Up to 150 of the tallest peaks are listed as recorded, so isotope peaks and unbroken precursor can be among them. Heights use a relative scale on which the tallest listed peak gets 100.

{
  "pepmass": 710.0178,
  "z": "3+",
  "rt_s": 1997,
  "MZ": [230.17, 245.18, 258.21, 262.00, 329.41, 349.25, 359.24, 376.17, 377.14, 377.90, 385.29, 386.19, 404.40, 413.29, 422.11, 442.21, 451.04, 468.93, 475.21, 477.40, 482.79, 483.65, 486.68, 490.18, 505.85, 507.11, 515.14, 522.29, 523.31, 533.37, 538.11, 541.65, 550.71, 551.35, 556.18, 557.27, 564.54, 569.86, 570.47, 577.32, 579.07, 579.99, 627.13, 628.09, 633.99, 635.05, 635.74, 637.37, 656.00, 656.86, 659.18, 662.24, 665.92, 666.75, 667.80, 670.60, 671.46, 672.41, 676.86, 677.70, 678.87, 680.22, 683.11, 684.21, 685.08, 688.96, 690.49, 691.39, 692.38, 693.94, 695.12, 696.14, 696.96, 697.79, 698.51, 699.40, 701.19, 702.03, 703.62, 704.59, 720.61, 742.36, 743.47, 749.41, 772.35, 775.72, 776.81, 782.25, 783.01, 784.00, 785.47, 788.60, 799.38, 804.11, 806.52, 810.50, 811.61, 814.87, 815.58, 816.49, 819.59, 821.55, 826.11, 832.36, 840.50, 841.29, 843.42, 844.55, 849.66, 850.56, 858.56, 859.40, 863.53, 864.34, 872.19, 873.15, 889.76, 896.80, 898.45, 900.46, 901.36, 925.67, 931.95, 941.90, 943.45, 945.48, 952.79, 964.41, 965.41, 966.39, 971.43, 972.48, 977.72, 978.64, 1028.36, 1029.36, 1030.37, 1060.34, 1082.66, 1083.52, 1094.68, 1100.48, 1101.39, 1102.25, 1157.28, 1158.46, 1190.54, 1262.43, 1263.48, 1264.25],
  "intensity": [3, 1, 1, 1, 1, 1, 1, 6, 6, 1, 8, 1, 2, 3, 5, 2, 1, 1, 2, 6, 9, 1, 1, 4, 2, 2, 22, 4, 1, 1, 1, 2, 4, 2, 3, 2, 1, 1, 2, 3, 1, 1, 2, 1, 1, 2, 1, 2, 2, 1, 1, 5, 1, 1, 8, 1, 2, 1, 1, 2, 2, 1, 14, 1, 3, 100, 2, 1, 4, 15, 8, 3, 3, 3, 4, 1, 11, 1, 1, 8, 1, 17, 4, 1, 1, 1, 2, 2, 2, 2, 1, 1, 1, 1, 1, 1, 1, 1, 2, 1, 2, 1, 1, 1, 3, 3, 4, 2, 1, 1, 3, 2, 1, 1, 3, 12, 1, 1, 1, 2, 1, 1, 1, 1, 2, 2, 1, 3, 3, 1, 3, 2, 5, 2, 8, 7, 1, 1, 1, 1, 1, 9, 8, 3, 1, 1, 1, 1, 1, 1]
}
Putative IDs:
1. (tmt)-VLNADTQEPM(ox)M(ox)DHPLR (prob. 99%)
Mods: a TMT 6/10/11-plex tag on the N-terminus, oxidation on M10 and oxidation on M11; Chemical formula: C86[13C]4H147N24[15N]O30S2; Precursor mass error: +1.1 ppm; Explained intensity: 22%; Bonds covered: 6 of 15; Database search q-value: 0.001; Residues the ladder does not order: V1-D5, P9-D12, P14-R16
Explained peaks:
y3: 385.29
y3 13C: 386.19
y8 2+: 515.14
y4: 522.29
y4 13C: 523.31
b8 2+: 550.71
y11 2+: 693.94
b5: 742.36
b5 13C: 743.47
b6: 843.42
b6 13C: 844.55
b7: 971.43
b7 13C: 972.48
y8: 1028.36
b8: 1100.48
b8 13C: 1101.39

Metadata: Organisms in this study: Homo sapiens and Mus musculus. Sample details: material: hippocampus; tmt channels: Ubqln2 knockout and wild type littermates mixed; method: TMT10-plex SPS-MS3, Orbitrap Fusion; fraction: 1. Digestion of the proteins employed trypsin. Fragmentation technique: CID. Fragments were measured at unit resolution, so match them within 0.5 m/z.